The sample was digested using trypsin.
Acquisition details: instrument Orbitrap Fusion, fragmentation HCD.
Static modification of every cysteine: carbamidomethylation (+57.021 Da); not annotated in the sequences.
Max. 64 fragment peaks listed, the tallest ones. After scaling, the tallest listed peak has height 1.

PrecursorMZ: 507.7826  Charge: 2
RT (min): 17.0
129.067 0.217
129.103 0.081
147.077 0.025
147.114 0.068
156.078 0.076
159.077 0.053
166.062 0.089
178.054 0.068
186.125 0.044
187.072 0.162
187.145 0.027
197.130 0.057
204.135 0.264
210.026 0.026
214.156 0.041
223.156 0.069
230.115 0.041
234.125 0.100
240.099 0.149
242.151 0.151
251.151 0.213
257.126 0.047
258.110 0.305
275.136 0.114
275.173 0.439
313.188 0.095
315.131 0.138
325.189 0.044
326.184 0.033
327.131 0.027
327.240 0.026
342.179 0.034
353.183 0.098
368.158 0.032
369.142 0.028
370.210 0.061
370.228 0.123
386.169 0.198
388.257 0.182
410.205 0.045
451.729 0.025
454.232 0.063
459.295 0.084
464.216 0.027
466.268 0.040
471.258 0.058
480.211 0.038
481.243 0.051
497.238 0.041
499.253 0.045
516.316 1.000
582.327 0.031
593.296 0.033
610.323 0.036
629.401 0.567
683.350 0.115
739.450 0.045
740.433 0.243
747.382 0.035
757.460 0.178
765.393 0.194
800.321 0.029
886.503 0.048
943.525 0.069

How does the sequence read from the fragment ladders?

The 2+ precursor ion, m/z 507.7826, has neutral mass 1013.551 Da.

y series from the C-terminal end, starting value H2O + H+ (19.018):
y1 147.114: +128.096 = K
y2 204.135: +57.021 = G
y3 275.173: +71.038 = A
y4 388.257: +113.084 = L/I
y5 459.295: +71.038 = A
y6 516.316: +57.021 = G
y7 629.401: +113.085 = L/I
y8 757.460: +128.059 = Q
y9 886.503: +129.043 = E
y10 943.525: +57.022 = G
Delta (MH+ - last y): 71.03 = A

b series read N-terminus first; origin at a proton (1.007):
b(n) 129.067: +128.060 = a gap that could be Q, or A + G
b(n) 258.110: +129.043 = E
b(n) 386.169: +128.059 = Q
b(n) 499.253: +113.084 = L/I

The matched sequence, AGEQIGAIAGK, has a theoretical mass of 1013.551 Da. The masses do not tell L from I, so that choice is not read from the ladders.

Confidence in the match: 0.99
Interpreted peaks: {"129.067": "b2", "129.103": "y1-H2O", "147.114": "y1", "159.077": "internal GE-CO", "186.125": "y2-H2O", "187.072": "internal GE", "204.135": "y2", "214.156": "internal QI-CO", "230.115": "a3", "240.099": "b3-H2O", "242.151": "internal QI", "258.110": "b3", "275.173": "y3", "313.188": "internal GAIA", "315.131": "internal GEQ", "368.158": "b4-H2O", "369.142": "b4-NH3", "370.210": "internal QIGA", "386.169": "b4", "388.257": "y4", "459.295": "y5", "471.258": "a5", "481.243": "b5-H2O", "499.253": "b5", "516.316": "y6", "629.401": "y7", "740.433": "y8-NH3", "757.460": "y8", "886.503": "y9", "943.525": "y10"}